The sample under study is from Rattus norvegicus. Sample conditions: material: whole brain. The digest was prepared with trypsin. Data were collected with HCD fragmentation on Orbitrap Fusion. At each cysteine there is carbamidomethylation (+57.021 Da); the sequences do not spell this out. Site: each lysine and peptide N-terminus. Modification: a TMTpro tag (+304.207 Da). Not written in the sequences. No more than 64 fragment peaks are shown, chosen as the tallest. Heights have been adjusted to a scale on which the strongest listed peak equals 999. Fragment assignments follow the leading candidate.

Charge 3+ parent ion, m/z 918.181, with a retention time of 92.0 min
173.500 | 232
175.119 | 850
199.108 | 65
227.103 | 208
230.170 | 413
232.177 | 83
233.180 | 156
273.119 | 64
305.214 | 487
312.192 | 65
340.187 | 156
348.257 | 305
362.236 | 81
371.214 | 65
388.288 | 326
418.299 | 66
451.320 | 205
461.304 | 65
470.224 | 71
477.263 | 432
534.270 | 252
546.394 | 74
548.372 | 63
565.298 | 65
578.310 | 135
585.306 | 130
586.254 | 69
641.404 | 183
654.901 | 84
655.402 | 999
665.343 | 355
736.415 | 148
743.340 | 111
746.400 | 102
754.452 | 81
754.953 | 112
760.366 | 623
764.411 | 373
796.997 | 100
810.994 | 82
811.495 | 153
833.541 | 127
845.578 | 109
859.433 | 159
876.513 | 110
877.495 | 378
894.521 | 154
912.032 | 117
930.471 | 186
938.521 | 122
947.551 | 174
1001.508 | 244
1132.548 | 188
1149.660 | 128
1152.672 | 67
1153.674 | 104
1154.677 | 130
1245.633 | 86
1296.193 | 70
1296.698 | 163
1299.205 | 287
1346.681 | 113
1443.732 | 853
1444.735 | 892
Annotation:
b7²⁺: 655.402
y13 iso1: 1444.735
y13: 1443.732
y1: 175.119
y6: 760.366
intact tag: 305.214
b2: 477.263
b6: 877.495
b5: 764.411
b4: 665.343
y4: 534.270
y9: 1001.508
internal PE: 227.103
y10: 1132.548
y8: 930.471
b13²⁺: 947.551
y7: 859.433
internal PEI: 340.187
b10²⁺ iso1: 811.495
a5: 736.415
b3: 578.310
internal PTLMAA: 585.306
y14²⁺: 938.521
b12²⁺: 912.032
y12: 1346.681
b9²⁺ iso1: 754.953
y6-NH3: 743.340
b11²⁺: 876.513
b5-H2O: 746.400
y11: 1245.633
b10²⁺: 810.994
b9²⁺: 754.452
b1: 362.236
internal LK: 546.394
internal PEIMD: 586.254
internal PT: 199.108
internal PTL: 312.192
y2-NH3: 273.119
Assignment: GDTSVLKPTLMAAVPEIMDR - firm, 99%
Molecular formula: C108[13C]14H208N26[15N]4O36S2
Share of listed intensity explained: 72%
Bonds covered: 16 of 19
From protein: Fatty acid CoA ligase Acsl3 (Acsl3, Q63151)
Location: 370-389
Neutral mass: 2751.521 Da
Order not shown by the fragments: P15-E16, I17-D19